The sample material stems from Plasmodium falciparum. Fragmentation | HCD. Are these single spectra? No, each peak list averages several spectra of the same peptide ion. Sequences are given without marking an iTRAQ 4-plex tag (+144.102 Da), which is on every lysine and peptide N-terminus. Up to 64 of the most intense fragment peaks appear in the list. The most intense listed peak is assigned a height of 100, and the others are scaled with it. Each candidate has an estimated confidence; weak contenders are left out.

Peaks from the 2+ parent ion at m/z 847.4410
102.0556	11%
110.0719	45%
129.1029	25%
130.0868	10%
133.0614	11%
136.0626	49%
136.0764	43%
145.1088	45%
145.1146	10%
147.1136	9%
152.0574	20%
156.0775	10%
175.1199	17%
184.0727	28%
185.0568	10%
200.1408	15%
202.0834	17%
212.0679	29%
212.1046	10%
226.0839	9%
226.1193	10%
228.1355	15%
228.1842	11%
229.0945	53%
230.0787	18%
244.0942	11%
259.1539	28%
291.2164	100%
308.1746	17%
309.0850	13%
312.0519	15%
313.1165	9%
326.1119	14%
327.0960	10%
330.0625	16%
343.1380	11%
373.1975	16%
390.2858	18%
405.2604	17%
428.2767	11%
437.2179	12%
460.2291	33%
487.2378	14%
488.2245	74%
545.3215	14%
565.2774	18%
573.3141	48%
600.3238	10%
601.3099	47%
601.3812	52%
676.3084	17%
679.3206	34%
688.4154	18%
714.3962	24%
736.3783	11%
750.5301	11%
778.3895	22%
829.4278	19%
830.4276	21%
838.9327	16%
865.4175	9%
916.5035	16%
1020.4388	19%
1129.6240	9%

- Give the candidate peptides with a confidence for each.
  YEQNVNNSPNVK
ID confidence: 0.99

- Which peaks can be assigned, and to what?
  y1 at 291.2164, y2 at 390.2858, y4 at 601.3812, y5 at 688.4154, y7 at 916.5035, y9 at 1129.6240, b1 at 308.1746, b2 at 437.2179, b3 at 565.2774, b4 at 679.3206, b5 at 778.3895, prec-NH3++ at 838.9327, imm. E at 102.0556, imm. Y at 136.0764, tag ion at 145.1088

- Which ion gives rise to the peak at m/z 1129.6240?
  The ion y9 accounts for m/z 1129.6240: the last 9 residues (NVNNSPNVK), charge 1+.

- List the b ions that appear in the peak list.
  b1, b2, b3, b4 and b5.